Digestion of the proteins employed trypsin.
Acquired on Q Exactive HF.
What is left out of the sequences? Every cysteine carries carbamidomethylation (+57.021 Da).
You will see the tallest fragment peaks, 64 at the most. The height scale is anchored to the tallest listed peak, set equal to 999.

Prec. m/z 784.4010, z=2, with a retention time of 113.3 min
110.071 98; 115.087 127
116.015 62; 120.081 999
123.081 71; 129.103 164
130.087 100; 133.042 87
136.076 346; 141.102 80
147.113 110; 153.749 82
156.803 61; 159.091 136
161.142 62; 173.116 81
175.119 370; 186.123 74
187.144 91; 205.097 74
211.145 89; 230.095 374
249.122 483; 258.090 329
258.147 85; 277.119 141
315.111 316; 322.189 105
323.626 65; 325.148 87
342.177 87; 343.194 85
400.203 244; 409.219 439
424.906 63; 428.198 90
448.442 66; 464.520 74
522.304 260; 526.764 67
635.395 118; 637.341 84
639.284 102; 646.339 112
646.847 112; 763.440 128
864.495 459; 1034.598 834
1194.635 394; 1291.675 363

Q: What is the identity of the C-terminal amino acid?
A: R, that is, arginine.

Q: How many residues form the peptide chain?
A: 13 residues long.

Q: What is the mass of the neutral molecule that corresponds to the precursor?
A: Evaluating 2 × (m/z − 1.00728) gives 1566.787 Da.

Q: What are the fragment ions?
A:
y1 +R 175.119
y2 +F 322.189
y3 +S 409.219
y4 +I 522.304
y5 +L 635.395
y6 +Q 763.440
y7 +T 864.495
y9 +GL 1034.598
y10 +C 1194.635
y11 +P 1291.675
y11++ 646.339
b2 +FE 277.119
y11-H2O++ 637.341
a2 249.122
int. PC-CO 230.095
int. PC 258.090
int. PCG 315.111
int. PCGL 428.198
imm. F 120.081
imm. C(cam) 133.042

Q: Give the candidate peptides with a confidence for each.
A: {"FEPCGLTQLISFR": 0.99}

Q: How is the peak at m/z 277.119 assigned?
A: The peak at m/z 277.119 is the ion b2, which here means the first 2 residues (FE), charge 1+.

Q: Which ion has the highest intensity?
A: For m/z 120.081, the assignment is imm. F: the immonium ion of phenylalanine.

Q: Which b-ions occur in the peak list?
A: b2.

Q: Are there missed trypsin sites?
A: It has none.